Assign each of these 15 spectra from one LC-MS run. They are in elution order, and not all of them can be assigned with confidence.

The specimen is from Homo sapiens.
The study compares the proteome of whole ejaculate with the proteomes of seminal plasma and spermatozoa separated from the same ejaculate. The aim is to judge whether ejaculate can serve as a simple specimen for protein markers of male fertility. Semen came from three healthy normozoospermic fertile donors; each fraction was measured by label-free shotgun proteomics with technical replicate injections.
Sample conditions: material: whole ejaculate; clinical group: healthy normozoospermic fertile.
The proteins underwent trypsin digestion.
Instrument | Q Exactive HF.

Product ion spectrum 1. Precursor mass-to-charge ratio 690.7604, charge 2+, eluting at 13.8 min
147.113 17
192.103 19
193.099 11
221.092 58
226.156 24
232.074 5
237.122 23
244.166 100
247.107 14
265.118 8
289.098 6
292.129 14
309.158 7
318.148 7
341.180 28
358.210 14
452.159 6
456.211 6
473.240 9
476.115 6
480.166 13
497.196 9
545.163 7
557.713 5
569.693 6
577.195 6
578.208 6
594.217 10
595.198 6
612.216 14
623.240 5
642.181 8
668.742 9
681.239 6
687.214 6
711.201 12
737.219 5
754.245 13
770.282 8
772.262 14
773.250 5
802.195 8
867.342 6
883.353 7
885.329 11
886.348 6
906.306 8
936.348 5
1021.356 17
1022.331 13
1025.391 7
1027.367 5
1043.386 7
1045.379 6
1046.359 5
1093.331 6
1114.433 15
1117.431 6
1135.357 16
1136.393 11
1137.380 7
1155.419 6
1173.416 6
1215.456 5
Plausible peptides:
  YTAC[Carbamidomethyl]LC[Carbamidomethyl]DDNPK plus an aluminium ion in place of three protons (+23.958 Da), site not determined	highly likely, 90%
Neutral mass: 1379.506 Da
Peak labels: 147.113 [y1+] | 226.156 [y2-H2O+] | 232.074 [internal-AC[Carbamidomethyl]] | 237.122 [a2+] | 244.166 [y2+] | 247.107 [b2-H2O+] | 265.118 [b2+] | 318.148 [b3-H2O+] | 341.180 [y3-NH3+] | 358.210 [y3+] | 480.166 [y4-NH3+] | 497.196 [y4+] | 594.217 [y5-H2O+] | 595.198 [y5-NH3+] | 612.216 [y5+] | 754.245 [y6-H2O+] | 772.262 [y6+] | 885.329 [y7+] | 1027.367 [y8-H2O+] | 1045.379 [y8+]

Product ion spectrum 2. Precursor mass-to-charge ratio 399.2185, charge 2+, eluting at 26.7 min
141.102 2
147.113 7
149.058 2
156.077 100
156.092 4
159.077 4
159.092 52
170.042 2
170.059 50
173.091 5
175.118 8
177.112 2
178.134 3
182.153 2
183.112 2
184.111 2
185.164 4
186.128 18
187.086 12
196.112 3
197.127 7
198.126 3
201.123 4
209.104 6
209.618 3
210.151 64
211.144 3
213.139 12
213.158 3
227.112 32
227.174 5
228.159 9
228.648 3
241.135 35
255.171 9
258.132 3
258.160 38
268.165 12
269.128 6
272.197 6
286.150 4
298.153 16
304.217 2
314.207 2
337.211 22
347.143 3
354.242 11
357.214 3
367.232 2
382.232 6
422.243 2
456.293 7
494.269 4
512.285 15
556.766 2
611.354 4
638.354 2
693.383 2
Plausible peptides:
  WVLTAAH	more likely than not, 70%
  WVITAAH	less likely, 25%
Neutral mass: 796.422 Da
Peak labels, assuming the first: 156.077 [y1+] | 159.092 [imm W] | 173.091 [internal-TA] | 209.104 [y2-H2O+] | 227.112 [y2+] | 258.160 [a2+] | 298.153 [y3+] | 314.207 [internal-VLT] | 357.214 [internal-LTAA] | 494.269 [y5-H2O+] | 512.285 [y5+] | 611.354 [y6+]

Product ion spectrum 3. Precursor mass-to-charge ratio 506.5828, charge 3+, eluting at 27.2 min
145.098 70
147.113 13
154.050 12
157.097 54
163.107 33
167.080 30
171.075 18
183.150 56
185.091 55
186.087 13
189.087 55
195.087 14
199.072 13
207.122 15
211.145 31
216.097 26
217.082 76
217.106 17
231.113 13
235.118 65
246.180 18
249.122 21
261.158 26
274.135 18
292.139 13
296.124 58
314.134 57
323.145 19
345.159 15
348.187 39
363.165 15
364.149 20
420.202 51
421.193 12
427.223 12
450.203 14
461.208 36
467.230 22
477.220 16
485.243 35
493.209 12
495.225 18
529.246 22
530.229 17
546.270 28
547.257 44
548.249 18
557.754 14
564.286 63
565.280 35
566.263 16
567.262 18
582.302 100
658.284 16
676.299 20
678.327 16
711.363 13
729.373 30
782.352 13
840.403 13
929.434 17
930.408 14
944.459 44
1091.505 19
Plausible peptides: unidentified
Neutral mass: 1516.727 Da

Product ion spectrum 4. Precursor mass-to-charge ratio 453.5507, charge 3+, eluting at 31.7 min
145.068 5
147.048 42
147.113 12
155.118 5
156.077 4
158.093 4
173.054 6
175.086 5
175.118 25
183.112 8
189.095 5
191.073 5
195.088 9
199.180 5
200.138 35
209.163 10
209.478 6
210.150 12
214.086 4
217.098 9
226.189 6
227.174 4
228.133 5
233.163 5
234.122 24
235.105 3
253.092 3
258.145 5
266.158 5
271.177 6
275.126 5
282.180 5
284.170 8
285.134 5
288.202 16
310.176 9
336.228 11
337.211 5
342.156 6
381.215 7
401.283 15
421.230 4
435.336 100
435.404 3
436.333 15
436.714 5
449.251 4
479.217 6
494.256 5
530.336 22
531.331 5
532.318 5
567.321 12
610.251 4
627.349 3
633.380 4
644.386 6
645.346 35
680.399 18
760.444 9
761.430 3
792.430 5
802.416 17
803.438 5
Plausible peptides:
  GDDSSHDLMLLR	highly likely, 90%
Theoretical neutral mass: 1357.6296 Da | Neutral mass: 1357.630 Da | Specificity: one end was not made by the enzyme
Peak labels: 158.093 [y1-NH3+] | 173.054 [b2+] | 175.118 [y1+] | 271.177 [y2-NH3+] | 288.202 [y2+] | 401.283 [y3+] | 449.251 [y7++] | 532.318 [y4+] | 760.444 [y6+]

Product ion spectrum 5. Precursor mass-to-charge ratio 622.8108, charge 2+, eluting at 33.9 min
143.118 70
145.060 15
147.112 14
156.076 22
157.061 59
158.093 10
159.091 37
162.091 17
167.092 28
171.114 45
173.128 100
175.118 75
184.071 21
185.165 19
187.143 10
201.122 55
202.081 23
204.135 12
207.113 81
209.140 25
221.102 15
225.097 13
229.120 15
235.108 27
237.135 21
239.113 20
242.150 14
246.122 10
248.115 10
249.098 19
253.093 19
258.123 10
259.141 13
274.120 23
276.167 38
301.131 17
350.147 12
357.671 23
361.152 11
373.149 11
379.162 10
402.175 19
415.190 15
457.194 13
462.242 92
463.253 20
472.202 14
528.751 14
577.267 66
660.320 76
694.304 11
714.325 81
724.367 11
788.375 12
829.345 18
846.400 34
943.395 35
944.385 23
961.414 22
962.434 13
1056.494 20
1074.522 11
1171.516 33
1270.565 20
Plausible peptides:
  AVIDWPTEEGK	almost certain, 99%
Theoretical neutral mass: 1243.6085 Da | Neutral mass: 1243.607 Da | Specificity: one end was not made by the enzyme
Peak labels: 143.118 [a2+] | 147.112 [y1+] | 159.091 [imm W] | 171.114 [b2+] | 204.135 [y2+] | 415.190 [y7-NH3++] | 457.194 [internal-PTEE] | 528.751 [y9-H2O++] | 660.320 [y6+] | 846.400 [y7+] | 944.385 [y8-NH3+] | 961.414 [y8+] | 1056.494 [y9-H2O+] | 1074.522 [y9+]

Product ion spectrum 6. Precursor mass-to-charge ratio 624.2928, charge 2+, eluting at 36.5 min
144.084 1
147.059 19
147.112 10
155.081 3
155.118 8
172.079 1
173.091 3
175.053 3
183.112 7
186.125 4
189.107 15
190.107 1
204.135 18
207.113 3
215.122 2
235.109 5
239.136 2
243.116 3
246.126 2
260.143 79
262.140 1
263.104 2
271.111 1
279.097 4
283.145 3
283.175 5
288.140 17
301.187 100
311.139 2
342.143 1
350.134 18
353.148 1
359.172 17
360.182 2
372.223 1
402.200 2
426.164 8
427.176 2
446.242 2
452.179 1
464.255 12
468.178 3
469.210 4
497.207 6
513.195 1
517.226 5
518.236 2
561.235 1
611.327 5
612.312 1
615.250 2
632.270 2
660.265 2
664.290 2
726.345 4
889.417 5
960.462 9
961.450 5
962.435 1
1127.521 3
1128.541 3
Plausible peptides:
  C[Propionamide]LAYDFYPGK	more likely than not, 75%
Neutral mass: 1246.571 Da
Peak labels: 147.059 [a1+] | 147.112 [y1+] | 155.081 [internal-PG] | 186.125 [y2-H2O+] | 204.135 [y2+] | 207.113 [internal-AY-CO] | 235.109 [internal-AY] | 260.143 [a2+] | 263.104 [internal-DF] | 279.097 [internal-YD] | 283.145 [internal-FY-CO] | 283.175 [y3-H2O+] | 288.140 [b2+] | 301.187 [y3+] | 311.139 [internal-FY] | 359.172 [b3+] | 446.242 [y4-H2O+] | 464.255 [y4+] | 497.207 [internal-AYDF] | 611.327 [y5+] | 726.345 [y6+] | 889.417 [y7+] | 960.462 [y8+]

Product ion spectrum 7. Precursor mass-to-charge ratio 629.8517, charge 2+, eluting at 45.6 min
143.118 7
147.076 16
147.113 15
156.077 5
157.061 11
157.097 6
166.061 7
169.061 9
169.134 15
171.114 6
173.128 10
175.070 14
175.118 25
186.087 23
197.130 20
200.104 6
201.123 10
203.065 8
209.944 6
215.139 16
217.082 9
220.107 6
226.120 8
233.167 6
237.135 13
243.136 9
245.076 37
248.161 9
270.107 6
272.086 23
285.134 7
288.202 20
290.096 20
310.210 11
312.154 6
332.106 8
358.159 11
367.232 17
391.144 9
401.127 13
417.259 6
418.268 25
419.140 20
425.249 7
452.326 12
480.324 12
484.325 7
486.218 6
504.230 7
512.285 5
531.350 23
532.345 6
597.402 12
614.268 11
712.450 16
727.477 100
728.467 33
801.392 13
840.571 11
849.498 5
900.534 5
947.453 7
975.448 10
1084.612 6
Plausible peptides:
  SSDELPVLGLTK	almost certain, 99%
Theoretical neutral mass: 1257.6816 Da | Neutral mass: 1257.689 Da | Specificity: one end was not made by the enzyme
Peak labels: 147.076 [a2+] | 147.113 [y1+] | 157.061 [b2-H2O+] | 175.070 [b2+] | 248.161 [y2+] | 272.086 [b3-H2O+] | 290.096 [b3+] | 310.210 [internal-LPV] | 332.106 [internal-SDE] | 358.159 [internal-DEL] | 367.232 [internal-PVLG] | 391.144 [a4+] | 401.127 [b4-H2O+] | 418.268 [y4+] | 419.140 [b4+] | 531.350 [y5+] | 727.477 [y7+] | 840.571 [y8+] | 1084.612 [y10+]

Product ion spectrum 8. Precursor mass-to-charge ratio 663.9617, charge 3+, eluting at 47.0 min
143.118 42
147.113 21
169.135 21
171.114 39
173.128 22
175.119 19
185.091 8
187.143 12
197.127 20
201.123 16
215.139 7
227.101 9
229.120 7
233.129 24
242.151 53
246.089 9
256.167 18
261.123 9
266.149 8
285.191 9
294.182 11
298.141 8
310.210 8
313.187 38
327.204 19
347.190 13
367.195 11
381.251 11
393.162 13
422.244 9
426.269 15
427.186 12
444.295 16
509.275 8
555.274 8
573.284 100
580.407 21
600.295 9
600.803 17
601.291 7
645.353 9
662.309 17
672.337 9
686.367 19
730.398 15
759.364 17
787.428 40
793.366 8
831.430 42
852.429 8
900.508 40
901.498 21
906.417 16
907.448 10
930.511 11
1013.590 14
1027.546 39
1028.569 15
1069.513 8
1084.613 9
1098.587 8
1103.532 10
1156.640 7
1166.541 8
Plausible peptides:
  C[Propionamide]AFSSQEPYFSYSGAFK	about even, 40%
Neutral mass: 1988.863 Da
Peak labels: 147.113 [y1+] | 246.089 [b2+] | 294.182 [y2+] | 393.162 [b3+] | 422.244 [y4+] | 509.275 [y5+] | 672.337 [y6+] | 759.364 [y7+] | 1069.513 [y9+] | 1166.541 [y10+]

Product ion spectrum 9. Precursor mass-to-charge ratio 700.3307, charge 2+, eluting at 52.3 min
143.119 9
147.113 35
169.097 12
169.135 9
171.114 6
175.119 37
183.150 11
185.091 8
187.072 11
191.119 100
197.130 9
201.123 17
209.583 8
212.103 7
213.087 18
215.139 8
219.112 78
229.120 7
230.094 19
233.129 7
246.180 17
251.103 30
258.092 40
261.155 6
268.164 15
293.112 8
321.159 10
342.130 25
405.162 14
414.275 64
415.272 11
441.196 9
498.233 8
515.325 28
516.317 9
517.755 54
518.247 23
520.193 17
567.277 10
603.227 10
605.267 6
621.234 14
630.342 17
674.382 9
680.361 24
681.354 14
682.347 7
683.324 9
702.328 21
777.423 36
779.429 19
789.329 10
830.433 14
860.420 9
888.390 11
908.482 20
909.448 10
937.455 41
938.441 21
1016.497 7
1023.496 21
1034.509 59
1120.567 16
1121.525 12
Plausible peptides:
  DYPDEVINFMR isolated at M+1	highly likely, 90%
Theoretical neutral mass: 1397.6286 Da | Neutral mass: 1398.647 Da (M+1 peak)
Peak labels: 175.119 [y1+] | 251.103 [a2+] | 567.277 [y4+] | 680.361 [y5+] | 779.429 [y6+] | 908.482 [y7+] | 1023.496 [y8+] | 1120.567 [y9+]

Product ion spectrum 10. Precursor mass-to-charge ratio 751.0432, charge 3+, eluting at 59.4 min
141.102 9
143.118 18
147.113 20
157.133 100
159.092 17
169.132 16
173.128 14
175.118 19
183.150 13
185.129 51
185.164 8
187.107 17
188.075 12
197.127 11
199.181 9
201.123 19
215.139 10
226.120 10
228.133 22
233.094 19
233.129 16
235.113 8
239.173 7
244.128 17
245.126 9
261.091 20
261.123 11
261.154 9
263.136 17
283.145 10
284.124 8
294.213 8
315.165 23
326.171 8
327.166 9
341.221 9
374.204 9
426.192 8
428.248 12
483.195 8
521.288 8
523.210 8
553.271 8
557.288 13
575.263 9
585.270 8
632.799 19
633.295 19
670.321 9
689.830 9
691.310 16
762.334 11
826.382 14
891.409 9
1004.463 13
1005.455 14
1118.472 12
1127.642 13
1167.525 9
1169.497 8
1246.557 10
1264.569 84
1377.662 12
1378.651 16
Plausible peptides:
  AIMESGVAIIPYLEAHDYEK isolated at M+2	highly likely, 90%
Theoretical neutral mass: 2248.1086 Da | Neutral mass: 2250.108 Da (M+2 peak)
Peak labels: 147.113 [y1+] | 157.133 [a2+] | 185.129 [b2+] | 226.120 [internal-SGV-H2O] | 228.133 [internal-GVA] | 244.128 [internal-SGV] | 315.165 [internal-SGVA] | 374.204 [internal-IPY] | 575.263 [y9-H2O++] | 632.799 [y10++] | 633.295 [y10++ M+1] | 670.321 [b7-H2O+] | 691.310 [y5+] | 762.334 [y6+] | 1004.463 [y8+] | 1167.525 [y9+] | 1246.557 [y10-H2O+] | 1264.569 [y10+] | 1377.662 [y11+]

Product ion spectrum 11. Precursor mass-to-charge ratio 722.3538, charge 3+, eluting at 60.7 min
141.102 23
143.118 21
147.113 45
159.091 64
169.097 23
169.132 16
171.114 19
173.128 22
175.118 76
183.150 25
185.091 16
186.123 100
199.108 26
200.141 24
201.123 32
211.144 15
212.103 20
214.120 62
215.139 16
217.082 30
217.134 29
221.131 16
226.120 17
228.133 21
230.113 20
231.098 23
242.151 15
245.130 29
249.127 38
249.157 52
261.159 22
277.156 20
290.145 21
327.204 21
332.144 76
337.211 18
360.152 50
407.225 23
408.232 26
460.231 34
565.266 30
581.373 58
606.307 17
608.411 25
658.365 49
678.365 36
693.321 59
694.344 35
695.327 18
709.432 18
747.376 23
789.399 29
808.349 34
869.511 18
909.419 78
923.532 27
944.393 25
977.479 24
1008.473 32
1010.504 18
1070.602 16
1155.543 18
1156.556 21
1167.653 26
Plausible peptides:
  QDHFSRASSIIDELFQDR isolated at M+1	about even, 50%
Neutral mass: 2164.040 Da (M+1 peak)
Peak labels: 175.118 [y1+] | 290.145 [y2+] | 565.266 [y4+] | 678.365 [y5+] | 789.399 [y6-H2O+]

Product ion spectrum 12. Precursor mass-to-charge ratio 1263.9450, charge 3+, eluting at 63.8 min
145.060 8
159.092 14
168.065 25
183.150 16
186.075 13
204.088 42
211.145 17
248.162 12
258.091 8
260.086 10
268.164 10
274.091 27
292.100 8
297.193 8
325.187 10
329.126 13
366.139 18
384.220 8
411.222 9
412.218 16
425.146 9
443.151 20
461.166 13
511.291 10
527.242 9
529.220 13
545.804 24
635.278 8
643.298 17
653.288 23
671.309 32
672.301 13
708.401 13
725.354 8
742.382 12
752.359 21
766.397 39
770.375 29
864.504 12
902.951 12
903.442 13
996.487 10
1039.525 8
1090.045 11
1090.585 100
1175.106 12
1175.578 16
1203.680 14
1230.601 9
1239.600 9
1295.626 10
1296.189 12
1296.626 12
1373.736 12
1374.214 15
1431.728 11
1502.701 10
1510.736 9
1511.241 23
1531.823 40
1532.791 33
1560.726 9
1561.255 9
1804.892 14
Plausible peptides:
  SGDSGGPLVC[Carbamidomethyl]NGVLQGITSWGSEPC[Carbamidomethyl]ALPERPSLYTK	highly likely, 90%
Theoretical neutral mass: 3788.8138 Da | Neutral mass: 3788.813 Da | Specificity: one end was not made by the enzyme
Peak labels: 145.060 [b2+] | 159.092 [imm W] | 183.150 [internal-PL-CO] | 211.145 [internal-PL] | 248.162 [y2+] | 258.091 [internal-PC[Carbamidomethyl]] | 260.086 [b3+] | 325.187 [internal-GGPL] | 411.222 [y3+] | 443.151 [b6-H2O+] | 461.166 [b6+] | 545.804 [y9++] | 653.288 [b8-H2O+] | 671.309 [b8+] | 708.401 [y6+] | 742.382 [a9+] | 752.359 [b9-H2O+] | 766.397 [y13++] | 770.375 [b9+] | 864.504 [y7+] | 902.951 [y16++] | 1039.525 [y18++] | 1090.045 [y19++] | 1090.585 [y9+] | 1175.106 [y21++] | 1203.680 [y10+] | 1230.601 [y22-NH3++] | 1295.626 [b14-H2O+] | 1296.626 [b14-H2O+ M+1] | 1510.736 [y27++] | 1511.241 [y27++ M+1] | 1531.823 [y13+] | 1804.892 [y16+]

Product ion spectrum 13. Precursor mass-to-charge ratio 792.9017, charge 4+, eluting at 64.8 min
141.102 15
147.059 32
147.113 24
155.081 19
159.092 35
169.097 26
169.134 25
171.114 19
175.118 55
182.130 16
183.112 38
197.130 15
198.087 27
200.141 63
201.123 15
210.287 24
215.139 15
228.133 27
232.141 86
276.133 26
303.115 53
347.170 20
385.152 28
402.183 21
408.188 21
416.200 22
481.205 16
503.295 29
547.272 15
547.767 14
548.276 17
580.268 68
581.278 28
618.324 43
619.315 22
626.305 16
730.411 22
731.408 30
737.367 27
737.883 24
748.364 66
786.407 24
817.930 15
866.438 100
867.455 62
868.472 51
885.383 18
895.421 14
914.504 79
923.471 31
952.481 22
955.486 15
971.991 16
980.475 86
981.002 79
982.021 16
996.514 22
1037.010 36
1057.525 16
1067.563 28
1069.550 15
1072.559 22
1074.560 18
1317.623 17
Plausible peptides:
  HVEDVPAFQALGSLNDLQFFRYNSKDR isolated at M+2	highly likely, 90%
Theoretical neutral mass: 3165.5632 Da | Neutral mass: 3167.578 Da (M+2 peak)
Peak labels: 169.097 [y4+++] | 175.118 [y1+] | 347.170 [internal-AFQ] | 481.205 [b4+] | 547.767 [b10++] | 580.268 [b5+] | 619.315 [y5+] | 748.364 [b7+] | 895.421 [b8+] | 971.991 [y16-NH3++] | 980.475 [y16++] | 1037.010 [y17++] | 1072.559 [y18++]

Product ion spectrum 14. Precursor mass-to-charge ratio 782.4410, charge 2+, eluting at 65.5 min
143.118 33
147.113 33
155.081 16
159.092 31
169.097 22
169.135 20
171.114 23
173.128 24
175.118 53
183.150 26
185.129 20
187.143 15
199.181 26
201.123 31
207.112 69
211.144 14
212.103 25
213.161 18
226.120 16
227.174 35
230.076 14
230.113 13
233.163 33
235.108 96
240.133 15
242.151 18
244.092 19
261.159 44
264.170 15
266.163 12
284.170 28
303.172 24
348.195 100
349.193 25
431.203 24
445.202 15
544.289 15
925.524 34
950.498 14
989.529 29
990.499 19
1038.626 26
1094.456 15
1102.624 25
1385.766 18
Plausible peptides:
  AYILLGQFLLM[Oxidation]HK isolated at M+1	almost certain, 99%
Theoretical neutral mass: 1561.8691 Da | Neutral mass: 1562.867 Da (M+1 peak)
Peak labels: 147.113 [y1+] | 207.112 [a2+] | 235.108 [b2+] | 266.163 [y2-H2O+] | 284.170 [y2+] | 348.195 [b3+] | 431.203 [y3+] | 544.289 [y4+] | 925.524 [y8-CH4SO+] | 989.529 [y8+] | 1102.624 [y9+]

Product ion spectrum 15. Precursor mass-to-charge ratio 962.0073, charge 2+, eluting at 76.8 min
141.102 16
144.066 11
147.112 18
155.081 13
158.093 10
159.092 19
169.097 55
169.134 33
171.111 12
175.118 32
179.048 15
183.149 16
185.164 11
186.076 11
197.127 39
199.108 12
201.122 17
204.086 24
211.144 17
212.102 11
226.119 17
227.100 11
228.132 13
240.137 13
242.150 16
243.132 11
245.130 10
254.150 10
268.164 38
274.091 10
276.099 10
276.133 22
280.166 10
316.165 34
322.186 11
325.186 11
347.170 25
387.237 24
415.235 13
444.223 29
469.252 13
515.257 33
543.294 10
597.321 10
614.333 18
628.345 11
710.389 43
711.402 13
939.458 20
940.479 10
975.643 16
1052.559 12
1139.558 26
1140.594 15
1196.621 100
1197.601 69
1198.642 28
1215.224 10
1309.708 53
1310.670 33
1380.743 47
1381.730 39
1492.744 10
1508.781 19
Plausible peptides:
  VPAFQALGSLNDLQFFR	almost certain, 99%
Theoretical neutral mass: 1922.0050 Da | Neutral mass: 1922.000 Da | Specificity: one end was not made by the enzyme
Peak labels: 158.093 [y1-NH3+] | 169.134 [a2+] | 175.118 [y1+] | 197.127 [b2+] | 242.150 [internal-ALG] | 268.164 [b3+] | 316.165 [internal-PAF] | 322.186 [y2+] | 347.170 [internal-AFQ] | 387.237 [a4+] | 415.235 [b4+] | 444.223 [internal-PAFQ] | 469.252 [y3+] | 515.257 [internal-PAFQA] | 543.294 [b5+] | 597.321 [y4+] | 614.333 [b6+] | 628.345 [internal-PAFQAL] | 710.389 [y5+] | 939.458 [y7+] | 1052.559 [y8+] | 1196.621 [y10+] | 1309.708 [y11+] | 1380.743 [y12+] | 1508.781 [y13+]